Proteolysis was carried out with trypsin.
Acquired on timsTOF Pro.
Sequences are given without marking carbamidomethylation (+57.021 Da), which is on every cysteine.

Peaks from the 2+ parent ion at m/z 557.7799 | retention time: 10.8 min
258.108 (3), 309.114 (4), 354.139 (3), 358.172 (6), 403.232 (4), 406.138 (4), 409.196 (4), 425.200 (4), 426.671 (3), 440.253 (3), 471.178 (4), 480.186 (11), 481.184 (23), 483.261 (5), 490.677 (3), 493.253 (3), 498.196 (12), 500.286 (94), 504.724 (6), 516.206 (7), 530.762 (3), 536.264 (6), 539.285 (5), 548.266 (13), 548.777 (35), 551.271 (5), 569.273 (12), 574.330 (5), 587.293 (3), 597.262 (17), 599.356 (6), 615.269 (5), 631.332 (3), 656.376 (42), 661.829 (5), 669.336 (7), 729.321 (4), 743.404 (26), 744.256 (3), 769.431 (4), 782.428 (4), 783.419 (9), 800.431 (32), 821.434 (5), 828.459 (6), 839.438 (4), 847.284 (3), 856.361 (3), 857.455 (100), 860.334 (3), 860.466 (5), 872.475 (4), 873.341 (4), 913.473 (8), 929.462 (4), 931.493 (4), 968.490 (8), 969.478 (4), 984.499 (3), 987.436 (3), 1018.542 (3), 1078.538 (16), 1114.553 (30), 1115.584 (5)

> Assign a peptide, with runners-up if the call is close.
EQGGSGVPLDR [0.99]

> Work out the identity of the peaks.
258.108 → b2
354.139 → b4-H2O
403.232 → y3
483.261 → y4-NH3
493.253 → y10^2+
498.196 → b6-H2O
500.286 → y4
516.206 → b6
548.777 → precursor-H2O^2+
597.262 → b7-H2O
599.356 → y5
615.269 → b7
656.376 → y6
743.404 → y7
782.428 → y8-H2O
783.419 → y8-NH3
800.431 → y8
839.438 → y9-H2O
857.455 → y9
968.490 → y10-NH3
1114.553 → precursor